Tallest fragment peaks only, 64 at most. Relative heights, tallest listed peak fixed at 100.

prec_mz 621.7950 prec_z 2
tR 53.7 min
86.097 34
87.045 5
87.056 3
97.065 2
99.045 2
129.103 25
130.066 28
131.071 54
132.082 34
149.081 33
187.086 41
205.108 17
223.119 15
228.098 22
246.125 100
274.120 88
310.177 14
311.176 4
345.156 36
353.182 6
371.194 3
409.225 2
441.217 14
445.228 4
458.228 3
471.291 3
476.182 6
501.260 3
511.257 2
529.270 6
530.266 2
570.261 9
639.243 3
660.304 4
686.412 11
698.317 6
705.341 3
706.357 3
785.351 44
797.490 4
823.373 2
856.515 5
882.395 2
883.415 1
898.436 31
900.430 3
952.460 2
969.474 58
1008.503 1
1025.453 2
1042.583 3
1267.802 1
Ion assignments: 310.177 -> y2 | 441.217 -> y3 | 570.261 -> y4 | 698.317 -> y5 | 785.351 -> y6 | 898.436 -> y7 | 969.474 -> y8 | 274.120 -> b2 | 345.156 -> b3 | 129.103 -> y1-H2O | 246.125 -> a2 | 458.228 -> int ISQE | 476.182 -> int SQEM | 86.097 -> imm(L/I)
Peptide call: SWAISQEMYK - 99%
Modifications: none | Elemental formula: C56H83N13O17S | Monoisotopic mass: 1241.5751 Da | Precursor error: +0.3 ppm | Explained intensity: 58% | Bond coverage: 7 of 9 | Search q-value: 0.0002 | Protein: Heat shock protein 70 (PF3D7_1134000, Q8II24) | Location: 629-638 | Residues the ladder does not order: S1-W2, Y9-K10

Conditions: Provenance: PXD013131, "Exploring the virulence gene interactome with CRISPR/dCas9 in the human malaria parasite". The material is from Plasmodium falciparum 3D7. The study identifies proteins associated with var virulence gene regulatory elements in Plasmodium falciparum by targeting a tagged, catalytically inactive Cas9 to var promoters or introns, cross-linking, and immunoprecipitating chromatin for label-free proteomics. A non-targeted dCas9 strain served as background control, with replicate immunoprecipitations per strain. Sample conditions: strain: 3D7. Protease for the digest: trypsin. MS instrument: Q Exactive HF-X | fragmentation: HCD.